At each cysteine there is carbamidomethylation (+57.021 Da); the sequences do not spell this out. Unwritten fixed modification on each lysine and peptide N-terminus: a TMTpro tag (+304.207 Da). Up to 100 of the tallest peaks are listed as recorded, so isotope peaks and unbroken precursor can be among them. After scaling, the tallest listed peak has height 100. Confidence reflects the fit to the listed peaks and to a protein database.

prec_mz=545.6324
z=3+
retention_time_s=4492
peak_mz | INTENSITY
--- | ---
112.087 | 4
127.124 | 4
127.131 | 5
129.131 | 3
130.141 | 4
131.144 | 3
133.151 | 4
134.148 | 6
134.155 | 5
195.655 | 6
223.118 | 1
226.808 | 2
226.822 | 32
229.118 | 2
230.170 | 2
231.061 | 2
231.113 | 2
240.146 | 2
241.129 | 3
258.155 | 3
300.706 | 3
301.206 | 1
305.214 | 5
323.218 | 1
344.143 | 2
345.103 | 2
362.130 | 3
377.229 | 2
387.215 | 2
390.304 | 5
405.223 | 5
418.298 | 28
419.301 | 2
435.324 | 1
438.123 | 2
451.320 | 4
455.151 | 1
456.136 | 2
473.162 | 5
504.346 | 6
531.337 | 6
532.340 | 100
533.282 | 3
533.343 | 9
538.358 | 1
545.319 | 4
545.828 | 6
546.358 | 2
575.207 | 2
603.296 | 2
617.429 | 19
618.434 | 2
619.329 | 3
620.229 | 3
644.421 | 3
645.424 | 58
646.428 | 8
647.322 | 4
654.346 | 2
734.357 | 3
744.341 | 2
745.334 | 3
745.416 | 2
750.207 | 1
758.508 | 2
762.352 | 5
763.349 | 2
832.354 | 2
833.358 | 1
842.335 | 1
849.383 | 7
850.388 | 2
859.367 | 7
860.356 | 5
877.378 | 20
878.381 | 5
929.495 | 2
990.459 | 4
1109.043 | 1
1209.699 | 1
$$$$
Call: INLLDDNQFT[Dehydrated]R [0.90]
Mods: dehydration on T10
Precursor error: +0.3 ppm
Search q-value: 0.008
Precursor neutral mass: 1633.875 Da
Stretches of unproven order: T10-R11
What each peak is:
258.155  y2 +T[Dehydrated]R
405.223  y3 +F
533.282  y4 +Q
647.322  y5 +N
762.352  y6 +D
877.378  y7 +D
990.459  y8 +L
418.298  b1 +I
532.340  b2 +N
645.424  b3 +L
758.508  b4 +L
240.146  y2-H2O
241.129  y2-NH3
387.215  y3-H2O
744.341  y6-H2O
859.367  y7-H2O
860.356  y7-NH3
390.304  a1
504.346  a2
617.429  a3
229.118  internal-LD
231.061  internal-DD
231.113  internal-FT[Dehydrated]
344.143  internal-LDD
345.103  internal-DDN
473.162  internal-DDNQ
112.087  imm. R-NH3
305.214  whole tag
127.124  reporter
127.131  reporter
129.131  reporter
130.141  reporter
131.144  reporter
133.151  reporter
134.148  reporter
134.155  reporter
419.301  b1 13C
533.343  b2 13C
618.434  a3 13C
646.428  b3 13C
763.349  y6 13C
878.381  y7 13C

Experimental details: The enzyme used for digestion was trypsin. The spectra were recorded on Orbitrap Fusion Lumos.